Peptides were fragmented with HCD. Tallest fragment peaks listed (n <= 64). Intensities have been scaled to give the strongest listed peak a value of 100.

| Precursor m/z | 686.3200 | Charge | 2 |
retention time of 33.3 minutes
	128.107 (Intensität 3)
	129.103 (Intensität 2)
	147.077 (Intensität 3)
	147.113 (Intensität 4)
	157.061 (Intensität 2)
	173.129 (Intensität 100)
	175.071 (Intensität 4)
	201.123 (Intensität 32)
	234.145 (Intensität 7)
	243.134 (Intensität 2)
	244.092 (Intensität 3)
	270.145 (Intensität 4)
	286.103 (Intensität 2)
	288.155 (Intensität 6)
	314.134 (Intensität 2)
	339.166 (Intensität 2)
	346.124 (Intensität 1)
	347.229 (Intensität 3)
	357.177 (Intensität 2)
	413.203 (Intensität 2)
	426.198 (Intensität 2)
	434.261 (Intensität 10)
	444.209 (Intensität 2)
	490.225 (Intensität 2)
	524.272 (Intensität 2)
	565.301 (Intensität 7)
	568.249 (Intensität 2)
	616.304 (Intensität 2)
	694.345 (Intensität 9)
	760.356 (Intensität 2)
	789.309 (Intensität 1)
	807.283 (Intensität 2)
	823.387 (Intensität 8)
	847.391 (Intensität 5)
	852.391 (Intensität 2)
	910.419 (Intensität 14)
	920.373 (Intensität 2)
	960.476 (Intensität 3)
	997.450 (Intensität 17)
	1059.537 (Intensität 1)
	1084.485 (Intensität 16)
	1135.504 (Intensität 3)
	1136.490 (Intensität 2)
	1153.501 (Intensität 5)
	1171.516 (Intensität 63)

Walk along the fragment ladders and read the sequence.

The precursor's neutral mass is 1370.625 Da, given m/z 686.3200 and charge 2+.

y series read C-terminus first; origin at water plus a proton (19.018):
y1 147.113: +128.095 = K
y2 234.145: +87.032 = S
y3 347.229: +113.084 = L/I
y4 434.261: +87.032 = S
y5 565.301: +131.040 = M
y6 694.345: +129.044 = E
y7 823.387: +129.042 = E
y8 910.419: +87.032 = S
y9 997.450: +87.031 = S
y10 1084.485: +87.035 = S
y11 1171.516: +87.031 = S
Remainder from the last y ion to MH+: 200.12 = a gap that could be L/I + S, or T + V

b fragments, read from the N-terminus, starting with one proton (1.007):
b2 201.123: +200.116 = a gap that could be L/I + S, or T + V
b3 288.155: +87.032 = S

Putting the steps together: <200.116>SSSSEEMSLSK. This is not a full sequence. L stands for leucine or isoleucine, which have the same mass.

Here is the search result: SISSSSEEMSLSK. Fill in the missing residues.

SI accounts for the 200.116 gap (calc. 200.116).
The peptide's calculated mass is 1370.624 Da.

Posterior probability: 0.99
Labelled peaks: 129.103 y1-H2O | 147.077 internal SS-CO | 147.113 y1 | 157.061 internal SS-H2O | 173.129 a2 | 175.071 internal SS | 201.123 b2 | 234.145 y2 | 270.145 b3-H2O | 288.155 b3 | 339.166 y6-NH3²⁺ | 346.124 internal SEE | 347.229 y3 | 357.177 b4-H2O | 434.261 y4 | 444.209 b5-H2O | 490.225 y9-H2O²⁺ | 565.301 y5 | 694.345 y6 | 823.387 y7 | 910.419 y8 | 920.373 b9-H2O | 997.450 y9 | 1084.485 y10 | 1153.501 y11-H2O | 1171.516 y11